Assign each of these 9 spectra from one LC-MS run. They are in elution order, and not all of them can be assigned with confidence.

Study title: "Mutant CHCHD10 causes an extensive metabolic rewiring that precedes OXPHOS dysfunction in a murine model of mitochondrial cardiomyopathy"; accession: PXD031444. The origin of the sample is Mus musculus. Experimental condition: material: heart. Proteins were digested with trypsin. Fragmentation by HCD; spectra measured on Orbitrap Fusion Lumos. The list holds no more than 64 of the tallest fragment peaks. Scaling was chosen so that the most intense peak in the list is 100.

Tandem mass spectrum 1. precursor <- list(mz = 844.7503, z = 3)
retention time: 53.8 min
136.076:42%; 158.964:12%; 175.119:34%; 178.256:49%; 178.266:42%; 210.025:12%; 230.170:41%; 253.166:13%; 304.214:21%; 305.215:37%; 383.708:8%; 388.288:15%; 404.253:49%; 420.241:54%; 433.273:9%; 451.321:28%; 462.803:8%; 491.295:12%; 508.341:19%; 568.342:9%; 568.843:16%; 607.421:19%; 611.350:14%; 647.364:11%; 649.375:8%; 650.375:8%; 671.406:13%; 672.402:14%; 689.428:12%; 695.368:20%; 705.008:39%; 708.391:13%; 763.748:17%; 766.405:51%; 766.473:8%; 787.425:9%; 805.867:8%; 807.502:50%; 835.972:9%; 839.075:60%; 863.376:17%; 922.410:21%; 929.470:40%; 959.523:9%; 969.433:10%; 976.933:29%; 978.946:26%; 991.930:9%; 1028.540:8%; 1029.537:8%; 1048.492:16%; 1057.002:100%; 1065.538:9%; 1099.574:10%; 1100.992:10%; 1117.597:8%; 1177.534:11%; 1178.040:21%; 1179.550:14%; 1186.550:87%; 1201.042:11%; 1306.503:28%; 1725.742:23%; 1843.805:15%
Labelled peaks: 451.321 is y1, 611.350 is y2, 433.273 is b2, 695.368 is b4, 766.405 is b5, 929.470 is b6, 1028.540 is b7, 1099.574 is b8, 136.076 is immonium Y, 305.215 is whole tag, 1029.537 is b7+i
Peptide call: [+304.2071]-GAFDAYVAVGGGSTM[+15.9949]DTC[+57.0215]K[+304.2071] via the M+1 peak
Confidence: 0.90
Cleavages seen: 8 of 18

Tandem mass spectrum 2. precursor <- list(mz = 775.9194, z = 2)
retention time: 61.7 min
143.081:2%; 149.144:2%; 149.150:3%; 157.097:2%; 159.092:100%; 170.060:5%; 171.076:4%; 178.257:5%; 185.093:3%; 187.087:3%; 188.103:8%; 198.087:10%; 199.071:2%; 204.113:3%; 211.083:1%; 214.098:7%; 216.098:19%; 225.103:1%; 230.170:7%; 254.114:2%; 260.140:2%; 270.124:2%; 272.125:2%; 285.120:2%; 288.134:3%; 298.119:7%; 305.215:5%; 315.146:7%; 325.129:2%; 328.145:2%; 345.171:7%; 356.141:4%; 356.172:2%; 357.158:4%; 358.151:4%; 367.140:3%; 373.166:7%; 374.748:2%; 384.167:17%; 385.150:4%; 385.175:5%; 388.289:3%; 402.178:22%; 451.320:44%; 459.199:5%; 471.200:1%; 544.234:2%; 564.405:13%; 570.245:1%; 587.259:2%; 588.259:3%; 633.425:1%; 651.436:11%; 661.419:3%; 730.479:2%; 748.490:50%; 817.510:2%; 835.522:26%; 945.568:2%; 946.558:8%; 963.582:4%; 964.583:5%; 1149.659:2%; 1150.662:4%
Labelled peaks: 451.320 is y1, 564.405 is y2, 651.436 is y3, 748.490 is y4, 835.522 is y5, 963.582 is y6, 1149.659 is y7, 216.098 is b2, 402.178 is b3, 588.259 is b4, 633.425 is y3-H2O, 730.479 is y4-H2O, 817.510 is y5-H2O, 945.568 is y6-H2O, 946.558 is y6-NH3, 198.087 is b2-H2O, 199.071 is b2-NH3, 384.167 is b3-H2O, 385.150 is b3-NH3, 570.245 is b4-H2O, 188.103 is a2, 157.097 is int. SP-CO, 185.093 is int. SP, 254.114 is int. SPS-H2O, 260.140 is int. TW-CO, 270.124 is int. TW-H2O, 272.125 is int. SPS, 288.134 is int. TW, 315.146 is int. WQ, 345.171 is int. WW-CO, 373.166 is int. WW, 159.092 is immonium W, 305.215 is whole tag
Peptide call: NTWWQSPSIK[+304.2071]
Confidence: 0.99
Cleavages seen: 8 of 9

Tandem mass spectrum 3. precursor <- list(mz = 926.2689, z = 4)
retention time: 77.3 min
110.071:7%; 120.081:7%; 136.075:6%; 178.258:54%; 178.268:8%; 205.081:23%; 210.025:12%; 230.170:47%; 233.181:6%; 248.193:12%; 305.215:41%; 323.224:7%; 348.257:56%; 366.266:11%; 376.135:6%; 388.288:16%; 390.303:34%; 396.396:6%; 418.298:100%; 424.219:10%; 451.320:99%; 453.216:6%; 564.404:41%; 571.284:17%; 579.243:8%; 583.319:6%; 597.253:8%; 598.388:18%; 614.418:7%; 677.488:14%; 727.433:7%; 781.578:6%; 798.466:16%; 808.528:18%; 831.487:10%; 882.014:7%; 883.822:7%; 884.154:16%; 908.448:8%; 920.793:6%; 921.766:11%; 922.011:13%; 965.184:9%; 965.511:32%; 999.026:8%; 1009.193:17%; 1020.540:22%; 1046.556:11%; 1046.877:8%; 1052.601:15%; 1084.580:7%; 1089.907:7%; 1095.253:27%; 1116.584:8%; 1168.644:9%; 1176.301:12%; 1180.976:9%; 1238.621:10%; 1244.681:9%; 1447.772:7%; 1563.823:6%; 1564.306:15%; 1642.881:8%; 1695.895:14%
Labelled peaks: 451.320 is y1, 564.404 is y2, 677.488 is y3, 808.528 is y4, 1052.601 is y6, 1020.540 is y14²⁺, 1095.253 is y23³⁺, 418.298 is b1, 614.418 is b3, 831.487 is b10²⁺, 882.014 is b11²⁺, 883.822 is b18³⁺, 965.184 is b20³⁺, 1046.556 is b22³⁺, 390.303 is a1, 921.766 is parent-NH3⁴⁺, 136.075 is immonium Y, 305.215 is whole tag, 884.154 is b18³⁺+i, 922.011 is parent-NH3⁴⁺+i, 965.511 is b20³⁺+i
Peptide call: [+304.2071]-IPVGSLK[+304.2071]NEDTPNRQYLDEDMLLK[+304.2071] via the M+1 peak
Confidence: 0.90
Cleavages seen: 9 of 23

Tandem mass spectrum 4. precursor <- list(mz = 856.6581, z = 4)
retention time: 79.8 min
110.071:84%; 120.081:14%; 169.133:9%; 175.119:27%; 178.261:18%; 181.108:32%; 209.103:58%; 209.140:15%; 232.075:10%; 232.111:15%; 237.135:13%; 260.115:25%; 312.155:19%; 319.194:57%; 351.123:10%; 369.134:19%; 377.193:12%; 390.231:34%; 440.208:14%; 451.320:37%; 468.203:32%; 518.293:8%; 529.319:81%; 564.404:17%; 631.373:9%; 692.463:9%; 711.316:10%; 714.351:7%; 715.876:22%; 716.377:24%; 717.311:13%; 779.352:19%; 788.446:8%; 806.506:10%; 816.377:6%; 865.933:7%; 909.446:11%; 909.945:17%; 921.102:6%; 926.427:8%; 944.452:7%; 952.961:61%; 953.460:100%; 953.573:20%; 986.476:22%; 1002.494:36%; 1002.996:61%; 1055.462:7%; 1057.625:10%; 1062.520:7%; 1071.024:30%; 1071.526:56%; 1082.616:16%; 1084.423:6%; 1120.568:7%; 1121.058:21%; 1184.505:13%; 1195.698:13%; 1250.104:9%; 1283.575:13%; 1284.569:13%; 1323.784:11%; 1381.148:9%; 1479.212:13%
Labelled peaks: 175.119 is y1, 788.446 is y7, 1057.625 is y9, 529.319 is y9²⁺, 715.876 is y12²⁺, 865.933 is y15²⁺, 909.446 is y16²⁺, 952.961 is y17²⁺, 1002.494 is y18²⁺, 1071.024 is y19²⁺, 714.351 is y19³⁺, 1120.568 is y20²⁺, 209.103 is b2, 369.134 is b3, 468.203 is b4, 779.352 is b7, 926.427 is b8, 1055.462 is b9, 1184.505 is b10, 1283.575 is b11, 944.452 is y17-NH3²⁺, 1062.520 is y19-NH3²⁺, 351.123 is b3-H2O, 181.108 is a2, 440.208 is a4, 209.140 is int. VH-CO, 232.075 is int. AC[+57.0215], 237.135 is int. VH, 312.155 is int. PVD, 717.311 is int. PVDFEE, 110.071 is immonium H, 120.081 is immonium F, 716.377 is y12²⁺+i, 909.945 is y16²⁺+i, 953.460 is y17²⁺+i, 1002.996 is y18²⁺+i, 1071.526 is y19²⁺+i, 1284.569 is b11+i
Peptide call: HAC[+57.0215]VPVDFEEVHVSSNADEEDIRNAIMAIR
Confidence: 0.99
Cleavages seen: 16 of 29

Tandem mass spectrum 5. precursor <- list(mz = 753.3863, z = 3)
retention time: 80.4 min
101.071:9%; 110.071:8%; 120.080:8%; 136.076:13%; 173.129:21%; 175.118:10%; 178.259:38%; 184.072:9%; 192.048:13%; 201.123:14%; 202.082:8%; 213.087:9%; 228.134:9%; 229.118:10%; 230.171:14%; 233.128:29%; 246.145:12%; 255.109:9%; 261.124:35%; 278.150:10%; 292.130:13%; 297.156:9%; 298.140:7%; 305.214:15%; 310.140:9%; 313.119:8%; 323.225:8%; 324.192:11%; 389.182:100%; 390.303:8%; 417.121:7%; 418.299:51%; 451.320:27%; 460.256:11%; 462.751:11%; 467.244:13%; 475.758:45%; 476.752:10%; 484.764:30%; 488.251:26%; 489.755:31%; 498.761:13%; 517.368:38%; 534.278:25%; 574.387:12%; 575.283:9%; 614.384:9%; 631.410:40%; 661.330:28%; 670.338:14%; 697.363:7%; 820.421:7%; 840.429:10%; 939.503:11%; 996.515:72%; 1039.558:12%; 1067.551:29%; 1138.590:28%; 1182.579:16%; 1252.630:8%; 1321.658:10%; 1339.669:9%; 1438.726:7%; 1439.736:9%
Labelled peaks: 175.118 is y1, 488.251 is y9²⁺, 1439.736 is y13, 1339.669 is b10, 661.330 is y12-NH3²⁺, 1321.658 is b10-H2O, 136.076 is immonium Y, 305.214 is whole tag
Peptide call: [+304.2071]-TEEGPTLSYGRDGRSATR via the M+1 peak
Confidence: 0.40
Next best: another sequence or form (0.60)

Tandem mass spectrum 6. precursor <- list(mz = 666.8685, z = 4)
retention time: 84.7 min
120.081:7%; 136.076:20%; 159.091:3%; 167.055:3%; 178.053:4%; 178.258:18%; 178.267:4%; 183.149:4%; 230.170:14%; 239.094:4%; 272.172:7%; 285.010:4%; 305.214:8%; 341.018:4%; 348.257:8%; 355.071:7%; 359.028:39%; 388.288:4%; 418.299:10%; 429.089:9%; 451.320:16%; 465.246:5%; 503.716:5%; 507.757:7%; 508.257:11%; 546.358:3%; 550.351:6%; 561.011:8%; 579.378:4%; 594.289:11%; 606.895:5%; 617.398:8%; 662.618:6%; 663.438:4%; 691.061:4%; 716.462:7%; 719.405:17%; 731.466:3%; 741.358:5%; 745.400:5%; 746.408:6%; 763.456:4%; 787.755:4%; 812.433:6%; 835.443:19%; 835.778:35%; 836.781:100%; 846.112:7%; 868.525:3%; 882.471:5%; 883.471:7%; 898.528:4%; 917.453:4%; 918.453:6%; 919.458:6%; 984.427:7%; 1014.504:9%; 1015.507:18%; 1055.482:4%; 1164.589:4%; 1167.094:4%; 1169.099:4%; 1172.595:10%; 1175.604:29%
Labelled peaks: -
Peptide call: no reliable match

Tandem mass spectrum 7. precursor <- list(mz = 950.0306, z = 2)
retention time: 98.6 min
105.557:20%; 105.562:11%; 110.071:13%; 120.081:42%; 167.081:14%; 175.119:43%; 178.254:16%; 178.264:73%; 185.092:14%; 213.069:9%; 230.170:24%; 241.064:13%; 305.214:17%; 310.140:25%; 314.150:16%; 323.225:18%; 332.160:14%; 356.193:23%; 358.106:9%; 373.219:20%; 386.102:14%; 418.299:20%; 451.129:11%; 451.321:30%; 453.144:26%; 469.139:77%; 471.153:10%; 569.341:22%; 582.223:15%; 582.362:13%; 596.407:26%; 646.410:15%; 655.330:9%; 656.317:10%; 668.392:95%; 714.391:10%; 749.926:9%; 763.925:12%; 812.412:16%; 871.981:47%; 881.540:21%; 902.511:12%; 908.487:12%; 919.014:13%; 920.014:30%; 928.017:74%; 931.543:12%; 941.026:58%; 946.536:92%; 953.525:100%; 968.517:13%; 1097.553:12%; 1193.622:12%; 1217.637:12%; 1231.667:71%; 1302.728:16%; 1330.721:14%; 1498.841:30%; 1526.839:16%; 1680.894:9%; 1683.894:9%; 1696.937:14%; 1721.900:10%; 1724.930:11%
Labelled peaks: 175.119 is y1, 373.219 is y3, 569.341 is y5, 946.536 is y8, 1231.667 is y11, 418.299 is b1, 668.392 is b3, 953.525 is b6, 1217.637 is b8, 1330.721 is b9, 1526.839 is b11, 1724.930 is b13, 356.193 is y3-NH3, 1302.728 is a9, 1498.841 is a11, 1696.937 is a13, 941.026 is parent-H2O²⁺, 305.214 is whole tag
Peptide call: [+304.2071]-LLDAVDTYIPVPTR with a sodium ion in place of a proton (+21.982 Da); the site is not settled
Confidence: 0.90

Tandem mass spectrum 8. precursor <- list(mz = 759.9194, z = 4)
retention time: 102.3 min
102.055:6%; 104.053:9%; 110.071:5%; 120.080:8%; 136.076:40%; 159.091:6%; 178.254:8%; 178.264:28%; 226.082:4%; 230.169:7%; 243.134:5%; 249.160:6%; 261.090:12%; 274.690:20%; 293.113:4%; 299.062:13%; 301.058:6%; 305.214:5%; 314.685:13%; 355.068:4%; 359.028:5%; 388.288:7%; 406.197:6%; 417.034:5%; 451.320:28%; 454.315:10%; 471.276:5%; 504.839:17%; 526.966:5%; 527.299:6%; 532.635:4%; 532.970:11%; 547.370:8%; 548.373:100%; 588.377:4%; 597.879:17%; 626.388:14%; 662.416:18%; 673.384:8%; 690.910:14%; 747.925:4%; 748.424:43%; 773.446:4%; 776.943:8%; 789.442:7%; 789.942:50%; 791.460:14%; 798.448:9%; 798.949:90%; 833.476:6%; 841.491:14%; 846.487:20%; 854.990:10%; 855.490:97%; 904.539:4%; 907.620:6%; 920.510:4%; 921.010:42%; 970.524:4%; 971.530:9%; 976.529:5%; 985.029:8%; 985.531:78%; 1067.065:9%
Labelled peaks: 451.320 is y1, 548.373 is y2, 274.690 is y2²⁺, 662.416 is y3, 791.460 is y4, 904.539 is y5, 907.620 is b3, 454.315 is b3²⁺, 504.839 is b4²⁺, 597.879 is b5²⁺, 626.388 is b6²⁺, 690.910 is b7²⁺, 748.424 is b8²⁺, 798.949 is b9²⁺, 855.490 is b10²⁺, 921.010 is b11²⁺, 985.531 is b12²⁺, 1067.065 is b13²⁺, 773.446 is y4-H2O, 789.942 is b9-H2O²⁺, 846.487 is b10-H2O²⁺, 976.529 is b12-H2O²⁺, 243.134 is int. LE, 261.090 is int. ME, 293.113 is int. EY, 406.197 is int. EYL, 102.055 is immonium E, 104.053 is immonium M, 136.076 is immonium Y, 159.091 is immonium W, 305.214 is whole tag
Peptide call: [+304.2071]-K[+304.2071]GITWGEDTLMEYLENPK[+304.2071]
Confidence: 0.99
Cleavages seen: 15 of 17

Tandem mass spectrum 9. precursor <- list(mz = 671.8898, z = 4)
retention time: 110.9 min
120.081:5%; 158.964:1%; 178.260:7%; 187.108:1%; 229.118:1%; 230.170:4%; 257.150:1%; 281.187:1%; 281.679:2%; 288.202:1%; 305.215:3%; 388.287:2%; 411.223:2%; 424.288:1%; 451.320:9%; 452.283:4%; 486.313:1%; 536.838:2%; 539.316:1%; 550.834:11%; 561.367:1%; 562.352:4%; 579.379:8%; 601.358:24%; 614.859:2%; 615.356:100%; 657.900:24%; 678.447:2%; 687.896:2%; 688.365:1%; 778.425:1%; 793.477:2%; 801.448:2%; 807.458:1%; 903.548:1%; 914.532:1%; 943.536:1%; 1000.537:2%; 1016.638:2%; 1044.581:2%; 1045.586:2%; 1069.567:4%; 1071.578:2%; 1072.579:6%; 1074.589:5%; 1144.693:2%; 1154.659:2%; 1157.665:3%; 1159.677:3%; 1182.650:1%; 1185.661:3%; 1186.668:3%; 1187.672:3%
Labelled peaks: 451.320 is y1, 579.379 is y2, 678.447 is y3, 793.477 is y4, 903.548 is b5, 452.283 is b5²⁺, 1016.638 is b6, 1144.693 is b7, 687.896 is b9²⁺, 561.367 is y2-H2O, 562.352 is y2-NH3, 281.679 is y2-NH3²⁺, 614.859 is b8-NH3²⁺, 807.458 is b12-H2O²⁺, 1044.581 is b16-H2O²⁺, 120.081 is immonium F, 305.215 is whole tag
Peptide call: ELK[+304.2071]DLLQTELSGFLDVQK[+304.2071]
Confidence: 0.90
Cleavages seen: 8 of 17